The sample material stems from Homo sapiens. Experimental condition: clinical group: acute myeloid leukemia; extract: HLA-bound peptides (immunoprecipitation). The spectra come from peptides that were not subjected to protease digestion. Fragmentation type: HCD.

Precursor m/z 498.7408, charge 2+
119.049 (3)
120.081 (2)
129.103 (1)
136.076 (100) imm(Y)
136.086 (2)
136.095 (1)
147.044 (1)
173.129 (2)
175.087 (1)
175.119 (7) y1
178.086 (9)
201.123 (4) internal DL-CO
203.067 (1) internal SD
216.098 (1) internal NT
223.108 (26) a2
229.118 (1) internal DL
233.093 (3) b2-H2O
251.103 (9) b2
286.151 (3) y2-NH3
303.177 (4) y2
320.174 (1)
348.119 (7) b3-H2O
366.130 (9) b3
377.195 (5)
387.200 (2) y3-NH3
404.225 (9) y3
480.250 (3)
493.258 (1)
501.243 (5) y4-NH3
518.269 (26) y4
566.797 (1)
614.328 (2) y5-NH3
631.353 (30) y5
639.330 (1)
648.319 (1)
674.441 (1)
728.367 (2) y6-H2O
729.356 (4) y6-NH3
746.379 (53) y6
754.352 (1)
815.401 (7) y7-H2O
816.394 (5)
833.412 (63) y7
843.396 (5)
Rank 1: YSDLNTQR, 0.99
Elemental formula: C41H65N13O16
Monoisotopic mass: 995.4672 Da
Mass error: -0.2 ppm
Share of listed intensity explained: 89%
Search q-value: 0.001
Organism: Homo sapiens